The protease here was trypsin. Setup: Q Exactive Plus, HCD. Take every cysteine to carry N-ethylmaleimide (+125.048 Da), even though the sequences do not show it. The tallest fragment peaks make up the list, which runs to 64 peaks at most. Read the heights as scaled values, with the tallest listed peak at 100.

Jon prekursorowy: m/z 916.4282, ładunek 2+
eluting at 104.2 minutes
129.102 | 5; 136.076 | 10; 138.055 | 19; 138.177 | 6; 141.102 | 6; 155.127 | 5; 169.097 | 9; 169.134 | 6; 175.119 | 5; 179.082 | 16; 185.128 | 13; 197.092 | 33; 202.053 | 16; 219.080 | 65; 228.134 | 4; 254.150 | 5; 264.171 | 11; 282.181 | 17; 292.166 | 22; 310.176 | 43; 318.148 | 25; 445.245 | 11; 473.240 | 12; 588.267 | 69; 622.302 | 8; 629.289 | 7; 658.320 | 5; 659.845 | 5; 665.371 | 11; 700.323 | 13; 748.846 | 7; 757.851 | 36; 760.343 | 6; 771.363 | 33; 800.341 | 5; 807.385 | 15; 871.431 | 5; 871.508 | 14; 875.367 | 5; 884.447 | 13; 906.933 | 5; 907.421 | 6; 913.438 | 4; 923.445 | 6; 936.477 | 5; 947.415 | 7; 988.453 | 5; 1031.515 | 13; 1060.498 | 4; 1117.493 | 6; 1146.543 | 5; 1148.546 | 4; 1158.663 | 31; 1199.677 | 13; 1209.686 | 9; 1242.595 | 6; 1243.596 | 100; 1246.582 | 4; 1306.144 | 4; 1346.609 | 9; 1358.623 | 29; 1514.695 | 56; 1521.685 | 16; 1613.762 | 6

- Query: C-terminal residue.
  Lysine, i.e. K.

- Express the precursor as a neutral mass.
  With 1.00728 as the proton mass, (m/z − 1.00728) × 2 = 1830.842 Da.

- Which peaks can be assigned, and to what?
  y1 (155.127), y5 (760.343), y6 (875.367), y7 (988.453), y8 (1117.493), y10 (1346.609), y12 (1514.695), y12++ (757.851), y13 (1613.762), y13++ (807.385), b2 (219.080), b3 (318.148), y11-H2O++ (700.323), y12-H2O++ (748.846), b3-CH4SO (254.150), parent-H2O++ (907.421)

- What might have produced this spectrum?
  AM[Oxidation]VPATQELDFCTEK[Label:13C(6)15N(2)]
Match probability: 0.90

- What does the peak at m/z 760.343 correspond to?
  The peak at m/z 760.343 belongs to y5, i.e. the last 5 residues (FCTEK), charge 1+.

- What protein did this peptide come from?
  Geranylgeranyl transferase type-2 subunit alpha (RabGGTa, Q9VN77), residues 188 to 202.